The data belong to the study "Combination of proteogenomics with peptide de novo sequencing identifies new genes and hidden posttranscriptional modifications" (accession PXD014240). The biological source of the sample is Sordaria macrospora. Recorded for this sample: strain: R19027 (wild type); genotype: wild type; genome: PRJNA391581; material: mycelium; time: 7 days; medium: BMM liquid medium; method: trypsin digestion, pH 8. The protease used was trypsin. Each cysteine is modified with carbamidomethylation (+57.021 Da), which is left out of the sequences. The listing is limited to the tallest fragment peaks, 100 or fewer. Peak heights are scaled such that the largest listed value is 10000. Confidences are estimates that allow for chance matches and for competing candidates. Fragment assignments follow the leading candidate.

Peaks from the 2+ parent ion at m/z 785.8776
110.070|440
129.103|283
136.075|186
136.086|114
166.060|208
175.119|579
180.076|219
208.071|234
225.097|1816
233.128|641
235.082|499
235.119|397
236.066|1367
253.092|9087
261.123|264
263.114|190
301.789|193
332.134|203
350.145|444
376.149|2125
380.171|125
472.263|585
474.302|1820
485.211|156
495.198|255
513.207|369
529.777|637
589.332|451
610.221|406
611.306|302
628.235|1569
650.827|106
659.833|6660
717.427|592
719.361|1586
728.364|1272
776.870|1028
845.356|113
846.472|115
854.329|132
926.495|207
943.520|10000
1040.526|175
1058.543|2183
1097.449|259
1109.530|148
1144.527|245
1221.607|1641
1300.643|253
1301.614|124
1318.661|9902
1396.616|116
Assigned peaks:
- 110.070: imm H
- 136.075: imm Y
- 175.119: y1
- 225.097: a2
- 233.128: int. PY-CO
- 235.082: b2-H2O
- 235.119: int. HP
- 253.092: b2
- 261.123: int. PY
- 332.134: b3-H2O
- 350.145: b3
- 376.149: int. PYD
- 472.263: y8^2+
- 474.302: y4
- 485.211: a4
- 495.198: b4-H2O
- 513.207: b4
- 529.777: y9^2+
- 589.332: y5
- 610.221: b5-H2O
- 611.306: y10^2+
- 628.235: b5
- 650.827: y11-H2O^2+
- 659.833: y11^2+
- 717.427: y6
- 719.361: y12-H2O^2+
- 728.364: y12^2+
- 776.870: p-H2O^2+
- 846.472: y7
- 854.329: b7
- 926.495: y8-NH3
- 943.520: y8
- 1040.526: y9-H2O
- 1058.543: y9
- 1097.449: b9
- 1221.607: y10
- 1300.643: y11-H2O
- 1318.661: y11
Peptide call: DHPYDPEKDSVLR (firm, 99%)
PTMs: none | Intensity explained: 94% | Backbone bonds with an ion: 10 of 12 | From protein: V-type proton ATPase subunit F (SMACR_01757, A0A8S9A406) | Residues: 104-116 | Taxon: Sordaria macrospora | Observed mass: 1569.741 Da | Order taken from the database: S10-L12